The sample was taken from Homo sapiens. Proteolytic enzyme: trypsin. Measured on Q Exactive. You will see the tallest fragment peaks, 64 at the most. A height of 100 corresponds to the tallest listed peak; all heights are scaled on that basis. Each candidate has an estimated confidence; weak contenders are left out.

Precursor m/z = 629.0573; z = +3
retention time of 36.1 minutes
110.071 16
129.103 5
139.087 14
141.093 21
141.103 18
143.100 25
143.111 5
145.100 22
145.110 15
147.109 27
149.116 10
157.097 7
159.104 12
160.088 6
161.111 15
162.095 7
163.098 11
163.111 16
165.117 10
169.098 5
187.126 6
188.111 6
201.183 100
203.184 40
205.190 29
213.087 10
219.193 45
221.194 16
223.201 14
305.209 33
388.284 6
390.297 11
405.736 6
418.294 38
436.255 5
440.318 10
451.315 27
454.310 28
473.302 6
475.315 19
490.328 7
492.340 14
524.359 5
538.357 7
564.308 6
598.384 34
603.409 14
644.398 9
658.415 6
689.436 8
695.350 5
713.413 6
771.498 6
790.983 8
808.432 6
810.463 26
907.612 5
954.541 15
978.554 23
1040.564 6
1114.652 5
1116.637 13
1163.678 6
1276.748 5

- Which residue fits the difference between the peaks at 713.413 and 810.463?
  The observed gap, 97.050, agrees with the residue mass of proline (P), 97.053.

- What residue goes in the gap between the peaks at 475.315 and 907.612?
  Gap 432.297: lysine (K) with an iTRAQ 8-plex tag, residue mass 432.300.

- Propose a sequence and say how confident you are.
  [+304.2054]-IGK[+304.2054]PAPDFK[+304.2054] - 0.99

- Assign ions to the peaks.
  305.21  intact tag
390.30  a1
405.74  y4²⁺
418.29  b1
451.32  y1
454.31  b3²⁺
475.32  b2
538.36  b5²⁺
598.38  y2
644.40  b7²⁺
658.42  GK[+304.2054]PA internal
713.41  y3
810.46  y4
907.61  b3
978.55  y6

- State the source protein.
  Peroxiredoxin-2 (PRDX2, P32119), residues 8 to 16.